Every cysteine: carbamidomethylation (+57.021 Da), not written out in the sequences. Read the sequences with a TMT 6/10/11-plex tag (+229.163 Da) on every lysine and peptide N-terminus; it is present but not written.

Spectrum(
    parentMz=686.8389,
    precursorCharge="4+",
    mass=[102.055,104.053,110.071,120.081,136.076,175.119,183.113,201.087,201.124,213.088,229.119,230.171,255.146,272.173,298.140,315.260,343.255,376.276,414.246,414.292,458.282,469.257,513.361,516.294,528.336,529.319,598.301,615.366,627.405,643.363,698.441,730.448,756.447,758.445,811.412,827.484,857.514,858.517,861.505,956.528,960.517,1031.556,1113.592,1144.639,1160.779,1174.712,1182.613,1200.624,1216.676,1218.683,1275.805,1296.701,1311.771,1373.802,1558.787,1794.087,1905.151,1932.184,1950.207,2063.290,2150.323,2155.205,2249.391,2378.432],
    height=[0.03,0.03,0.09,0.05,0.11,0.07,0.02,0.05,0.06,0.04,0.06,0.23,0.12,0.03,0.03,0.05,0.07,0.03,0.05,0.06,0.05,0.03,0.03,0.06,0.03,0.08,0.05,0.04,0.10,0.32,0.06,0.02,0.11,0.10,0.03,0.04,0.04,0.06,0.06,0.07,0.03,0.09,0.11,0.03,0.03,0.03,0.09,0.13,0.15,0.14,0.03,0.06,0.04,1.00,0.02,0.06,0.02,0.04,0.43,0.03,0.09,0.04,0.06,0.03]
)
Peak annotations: 175.12 y1+ +R, 469.26 y3+ +FF, 598.30 y4+ +E, 811.41 y6+ +NV, 528.34 b3+ +ANI, 627.41 b4+ +V, 698.44 b5+ +A, 861.51 b6+ +Y, 1113.59 b8+ +HD, 1200.62 b9+ +S, 1558.79 b12+ +IMN, 1182.61 b9-H2O+, 102.06 Imm-E, 104.05 Imm-M, 110.07 Imm-H, 120.08 Imm-F, 136.08 Imm-Y, 230.17 cleaved tag
Proposed sequence: ANIVAYHDSIMNPDYNVEFFR (prob. 98%)
Molecular formula: C122[13C]4H183N30[15N]O36S
Monoisotopic mass: 2743.3267 Da
Explained intensity: 24%
Observed mass: 2743.326 Da

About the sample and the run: Sample origin: Homo sapiens. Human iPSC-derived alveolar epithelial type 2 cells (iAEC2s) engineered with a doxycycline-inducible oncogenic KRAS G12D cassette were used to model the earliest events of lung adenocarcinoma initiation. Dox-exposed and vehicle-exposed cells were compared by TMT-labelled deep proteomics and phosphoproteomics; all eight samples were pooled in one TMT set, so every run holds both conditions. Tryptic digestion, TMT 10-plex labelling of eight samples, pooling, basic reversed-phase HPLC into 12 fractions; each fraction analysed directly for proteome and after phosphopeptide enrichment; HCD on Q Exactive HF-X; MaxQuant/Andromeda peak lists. The sample: strain: iPSC line with NKX2-1 GFP and SFTPC tdTomato reporters; material: iPSC-derived alveolar epithelial type 2 cells; genotype: doxycycline-inducible KRAS G12D in AAVS1; extract: whole proteome; tmt mix: doxycycline vs vehicle. Cleaved with trypsin. Data acquired on Q Exactive HF-X. Note that fragments of known charge are reported as if singly charged.